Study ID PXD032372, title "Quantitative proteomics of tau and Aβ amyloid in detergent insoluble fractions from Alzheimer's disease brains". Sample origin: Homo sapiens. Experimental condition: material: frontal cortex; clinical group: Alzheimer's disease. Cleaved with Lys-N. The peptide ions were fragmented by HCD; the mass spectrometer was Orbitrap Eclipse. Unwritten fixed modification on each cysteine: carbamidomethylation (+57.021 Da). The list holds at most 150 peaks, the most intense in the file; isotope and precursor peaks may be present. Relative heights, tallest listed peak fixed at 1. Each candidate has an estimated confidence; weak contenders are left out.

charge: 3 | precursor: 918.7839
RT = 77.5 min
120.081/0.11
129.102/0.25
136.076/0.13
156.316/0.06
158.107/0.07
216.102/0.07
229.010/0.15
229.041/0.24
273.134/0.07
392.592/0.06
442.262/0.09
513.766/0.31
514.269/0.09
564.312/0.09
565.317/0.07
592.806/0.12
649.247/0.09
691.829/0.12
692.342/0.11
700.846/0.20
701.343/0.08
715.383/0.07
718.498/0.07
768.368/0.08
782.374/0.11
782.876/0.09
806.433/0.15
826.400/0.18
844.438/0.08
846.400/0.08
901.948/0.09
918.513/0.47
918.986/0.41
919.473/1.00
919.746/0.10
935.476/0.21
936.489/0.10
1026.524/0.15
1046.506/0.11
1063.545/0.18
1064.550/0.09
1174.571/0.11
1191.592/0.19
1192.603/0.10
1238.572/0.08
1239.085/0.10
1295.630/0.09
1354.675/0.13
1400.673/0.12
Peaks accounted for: 564.31 y4 | 806.43 y6 +LE | 935.48 y7 +E | 1063.55 y8 +Q | 1191.59 y9 +Q | 1354.68 y10 +Y | 715.38 b7 | 1026.52 b10 +PVD | 513.77 b10 2+ | 592.81 b12 2+ +AS | 1400.67 b14 +SE | 700.85 b14 2+ | 782.37 b15 2+ +Y | 846.40 b16 2+ +Q | 1238.57 b22 2+ | 1046.51 y8-NH3 | 1174.57 y9-NH3 | 691.83 b14-H2O 2+ | 692.34 b14-NH3 2+ | 120.08 immonium F | 136.08 immonium Y | 514.27 b10 2+ M+1 | 701.34 b14 2+ M+1 | 782.88 b15 2+ M+1 | 1064.55 y8 M+1 | 1192.60 y9 M+1
Possible sequences:
- KRQTSGGPVDASSEYQQELERELF [0.90]
Modified residues: none | Calculated mass: 2753.3257 Da | Backbone bonds with an ion: 10 of 23 | Measured neutral mass: 2753.330 Da